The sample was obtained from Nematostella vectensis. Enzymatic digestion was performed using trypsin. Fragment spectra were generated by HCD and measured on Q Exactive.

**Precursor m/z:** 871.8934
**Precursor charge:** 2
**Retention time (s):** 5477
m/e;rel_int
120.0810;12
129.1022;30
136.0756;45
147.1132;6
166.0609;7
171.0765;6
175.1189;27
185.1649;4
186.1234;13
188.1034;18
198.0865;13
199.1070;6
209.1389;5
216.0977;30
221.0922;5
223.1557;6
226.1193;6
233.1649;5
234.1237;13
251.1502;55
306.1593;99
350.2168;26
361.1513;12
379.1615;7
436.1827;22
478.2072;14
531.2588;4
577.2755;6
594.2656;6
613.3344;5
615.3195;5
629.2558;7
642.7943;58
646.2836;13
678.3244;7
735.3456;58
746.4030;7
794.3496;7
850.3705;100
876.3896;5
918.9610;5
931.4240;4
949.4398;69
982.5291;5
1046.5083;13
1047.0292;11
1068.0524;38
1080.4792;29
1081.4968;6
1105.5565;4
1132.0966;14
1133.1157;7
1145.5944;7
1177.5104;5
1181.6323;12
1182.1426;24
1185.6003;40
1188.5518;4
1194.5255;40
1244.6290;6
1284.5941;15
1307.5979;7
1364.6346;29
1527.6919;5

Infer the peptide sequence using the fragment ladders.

Precursor neutral mass is 1741.772 Da (m/z 871.8934, charge state 2+).

y series, read from the C-terminus, beginning at water plus a proton (19.018):
y1 175.1189: +156.1011 = R
y2 306.1593: +131.0404 = M
y4 478.2072: +172.0479 = a gap that fits D + G (order open)
y5 577.2755: +99.0683 = V
y6 678.3244: +101.0489 = T
y7 735.3456: +57.0212 = G
y8 850.3705: +115.0249 = possibly D
y9 949.4398: +99.0693 = V
y10 1080.4792: +131.0394 = M
y11 1194.5255: +114.0463 = N
y12 1307.5979: +113.0724 = L/I
y13 1364.6346: +57.0367 = G
y14 1527.6919: +163.0573 = Y
Taking the last y ion from MH+ leaves 215.09 = a gap that fits N + T, or Q + S (order open)

The b ladder begins at 1.007 (a proton) and is read from the N-terminus:
b2 216.0977: +215.0904 = a gap that fits N + T, or Q + S (order open)
b3 379.1615: +163.0638 = Y
b4 436.1827: +57.0212 = G
b? 794.3496: +358.1669 = a stretch that the mass alone does not identify

So far the sequence reads [215.0904]YGLNMV[115.0249]GTV[172.0479]MR, with masses in place of the unread parts. Any L could be I.

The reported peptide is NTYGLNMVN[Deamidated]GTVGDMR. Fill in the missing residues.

NT accounts for the 215.0904 gap (calc. 215.091).
N[Deamidated] accounts for the 115.0249 gap (calc. 115.027).
GD accounts for the 172.0479 gap (calc. 172.048).
Total: 1741.776 Da calculated, 1741.772 Da from the precursor.

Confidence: 0.99
Fragment ions:
175.12 → y1
306.16 → y2
478.21 → y4
577.28 → y5
678.32 → y6
735.35 → y7
850.37 → y8
949.44 → y9
1080.48 → y10
1194.53 → y11
1307.60 → y12
1364.63 → y13
1527.69 → y14
216.10 → b2
379.16 → b3
436.18 → b4
794.35 → b7
931.42 → y9-H2O
198.09 → b2-H2O
361.15 → b3-H2O
531.26 → b5-H2O
646.28 → b6-NH3
876.39 → b8-NH3
188.10 → a2
221.09 → internal YG
136.08 → Y immonium